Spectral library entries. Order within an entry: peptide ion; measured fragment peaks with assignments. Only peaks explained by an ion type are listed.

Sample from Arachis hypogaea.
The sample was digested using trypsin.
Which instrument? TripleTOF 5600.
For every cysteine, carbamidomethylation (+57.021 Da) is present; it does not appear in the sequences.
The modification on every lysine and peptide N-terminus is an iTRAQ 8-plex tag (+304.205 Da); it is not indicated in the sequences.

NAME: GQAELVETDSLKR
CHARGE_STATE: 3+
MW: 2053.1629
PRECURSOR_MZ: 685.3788
[175.120,61] "y1"
[305.209,75] "cleaved tag"
[362.233,100] "b1"
[490.290,97] "b2"
[512.302,30] "y6++"
[533.326,44] "a3"
[561.338,57] "b3"
[607.418,68] "y2"
[690.375,61] "b4"
[807.527,99] "y4"
[902.537,43] "b6"
[1023.625,43] "y6"
[1152.638,36] "y7"
Match confidence: 0.99